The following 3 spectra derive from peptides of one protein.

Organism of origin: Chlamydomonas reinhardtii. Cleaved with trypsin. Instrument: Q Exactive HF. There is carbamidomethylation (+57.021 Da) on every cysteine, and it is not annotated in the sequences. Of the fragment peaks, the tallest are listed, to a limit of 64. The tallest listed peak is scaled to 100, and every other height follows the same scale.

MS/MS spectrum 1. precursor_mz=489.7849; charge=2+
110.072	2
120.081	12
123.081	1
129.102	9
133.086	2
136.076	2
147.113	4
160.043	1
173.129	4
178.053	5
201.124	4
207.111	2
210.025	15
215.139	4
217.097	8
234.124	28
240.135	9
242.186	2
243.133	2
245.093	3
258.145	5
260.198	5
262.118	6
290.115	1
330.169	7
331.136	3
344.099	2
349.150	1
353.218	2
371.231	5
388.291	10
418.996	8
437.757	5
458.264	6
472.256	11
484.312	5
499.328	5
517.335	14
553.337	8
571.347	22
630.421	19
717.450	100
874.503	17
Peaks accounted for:
147.113 → y1 +K
260.198 → y2 +L
388.291 → y3 +K
517.335 → y4 +E
630.421 → y5 +L
717.450 → y6 +S
262.118 → b2 +NF
349.150 → b3 +S
129.102 → y1-H2O
242.186 → y2-H2O
499.328 → y4-H2O
245.093 → b2-NH3
234.124 → a2
173.129 → internal SL-CO
201.124 → internal SL
215.139 → internal LE-CO
240.135 → internal EK-H2O
243.133 → internal LE
258.145 → internal EK
330.169 → internal SLE
353.218 → internal LEK-H2O
371.231 → internal LEK
458.264 → internal SLEK
484.312 → internal LEKL
120.081 → immonium F
Top hit: NFSLEKLK
Certainty: very strong
Runners-up: none

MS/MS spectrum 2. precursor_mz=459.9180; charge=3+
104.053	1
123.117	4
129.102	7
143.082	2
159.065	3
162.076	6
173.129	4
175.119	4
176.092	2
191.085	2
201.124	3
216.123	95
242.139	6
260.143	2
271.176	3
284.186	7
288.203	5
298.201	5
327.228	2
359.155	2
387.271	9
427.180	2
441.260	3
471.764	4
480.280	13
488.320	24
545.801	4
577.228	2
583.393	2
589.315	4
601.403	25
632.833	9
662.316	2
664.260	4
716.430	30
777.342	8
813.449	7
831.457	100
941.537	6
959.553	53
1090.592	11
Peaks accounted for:
175.119 → y1 +R
288.203 → y2 +L
387.271 → y3 +V
488.320 → y4 +T
601.403 → y5 +L
716.430 → y6 +D
831.457 → y7 +D
959.553 → y8 +K
480.280 → y8 2+
1090.592 → y9 +M
545.801 → y9 2+
589.315 → y10 2+ +S
632.833 → y11 2+ +S
201.124 → b2 +LS
662.316 → b6
777.342 → b7 +D
271.176 → y2-NH3
583.393 → y5-H2O
813.449 → y7-H2O
941.537 → y8-H2O
471.764 → y8-NH3 2+
173.129 → a2
260.143 → internal MK
359.155 → internal KDD
104.053 → immonium M
Top hit: LSSMKDDLTVLR
Certainty: very strong
Runners-up: none

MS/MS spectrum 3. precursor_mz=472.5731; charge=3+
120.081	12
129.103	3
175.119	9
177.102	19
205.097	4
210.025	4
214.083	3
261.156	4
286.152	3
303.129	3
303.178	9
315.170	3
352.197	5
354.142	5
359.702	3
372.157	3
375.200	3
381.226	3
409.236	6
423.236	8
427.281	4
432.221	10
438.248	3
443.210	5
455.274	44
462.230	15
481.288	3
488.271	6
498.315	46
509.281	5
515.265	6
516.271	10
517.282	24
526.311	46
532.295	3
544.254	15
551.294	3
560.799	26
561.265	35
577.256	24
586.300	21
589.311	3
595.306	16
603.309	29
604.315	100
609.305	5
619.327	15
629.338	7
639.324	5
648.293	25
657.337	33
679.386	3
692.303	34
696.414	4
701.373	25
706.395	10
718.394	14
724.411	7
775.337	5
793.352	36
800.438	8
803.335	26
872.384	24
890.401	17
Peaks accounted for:
175.119 → y1 +R
303.178 → y2 +Q
432.221 → y3 +E
561.265 → y4 +E
692.303 → y5 +M
793.352 → y6 +T
890.401 → y7 +P
455.274 → b4
526.311 → b5 +A
724.411 → b7 +PT
286.152 → y2-NH3
775.337 → y6-H2O
438.248 → b4-NH3
509.281 → b5-NH3
706.395 → b7-H2O
427.281 → a4
498.315 → a5
696.414 → a7
Top hit: RLANAPTMEEQR
Certainty: very strong
Runners-up: none

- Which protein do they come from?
  Betaine lipid synthase (BTA1, Q6DN05).

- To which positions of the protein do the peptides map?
  NFSLEKLK (16-23), LSSMKDDLTVLR (24-35), RLANAPTMEEQR (436-447).

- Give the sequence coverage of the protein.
  They account for 32 of the protein's 666 residues (5%).